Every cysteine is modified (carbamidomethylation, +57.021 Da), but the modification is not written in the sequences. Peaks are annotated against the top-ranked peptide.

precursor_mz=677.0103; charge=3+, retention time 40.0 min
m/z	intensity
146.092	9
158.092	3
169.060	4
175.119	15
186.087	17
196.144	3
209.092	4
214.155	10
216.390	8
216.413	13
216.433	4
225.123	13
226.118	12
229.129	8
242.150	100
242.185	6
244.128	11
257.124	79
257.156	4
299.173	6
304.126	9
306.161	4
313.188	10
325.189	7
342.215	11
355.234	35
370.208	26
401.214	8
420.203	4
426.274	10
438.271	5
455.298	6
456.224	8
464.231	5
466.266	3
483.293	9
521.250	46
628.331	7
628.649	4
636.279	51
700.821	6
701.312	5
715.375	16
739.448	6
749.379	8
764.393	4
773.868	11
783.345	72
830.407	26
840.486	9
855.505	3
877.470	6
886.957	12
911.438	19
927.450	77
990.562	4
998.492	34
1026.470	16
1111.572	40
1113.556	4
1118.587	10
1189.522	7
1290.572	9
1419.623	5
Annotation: 175.119 -> y1+ +R, 306.161 -> y2+ +M, 420.203 -> y3+ +N, 521.250 -> y4+ +T, 636.279 -> y5+ +D, 783.345 -> y6+ +F, 911.438 -> y7+ +K, 456.224 -> y7++, 1026.470 -> y8+ +D, 1189.522 -> y9+ +Y, 1290.572 -> y10+ +T, 773.868 -> y12++ +KQ, 830.407 -> y13++ +L, 886.957 -> y14++ +I, 257.124 -> b3+ +AGQ, 370.208 -> b4+ +I, 483.293 -> b5+ +L, 739.448 -> b7+ +KQ, 840.486 -> b8+ +T, 1118.587 -> b10+ +YD, 158.092 -> y1-NH3+, 700.821 -> y11-H2O++, 701.312 -> y11-NH3++, 466.266 -> b5-NH3+, 229.129 -> a3+, 342.215 -> a4+, 455.298 -> a5+, 186.087 -> int(GQ), 214.155 -> int(QI-CO), 242.150 -> int(QI), 242.185 -> int(LK), 244.128 -> int(DK), 299.173 -> int(GQI), 355.234 -> int(QIL)
Call: AGQILKQTYDKFDTNMR
Probability correct: 99%
Modified residues: none | Formula: C88H141N25O28S | Calculated monoisotopic mass: 2028.0099 Da | Precursor error: -0.4 ppm | Share of listed intensity explained: 66% | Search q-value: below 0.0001 | Observed mass: 2028.009 Da | Residues the ladder does not order: A1-Q3, K6-Q7

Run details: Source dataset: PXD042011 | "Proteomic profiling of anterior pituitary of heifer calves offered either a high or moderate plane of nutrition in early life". Species sampled: Bos taurus. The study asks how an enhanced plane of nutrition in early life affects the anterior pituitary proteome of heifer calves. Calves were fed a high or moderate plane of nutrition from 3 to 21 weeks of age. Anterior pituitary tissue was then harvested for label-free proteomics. The sample: material: anterior pituitary; time: 21 weeks of age. Cleaved with trypsin. The spectra come from Q Exactive HF, and fragmentation was by HCD.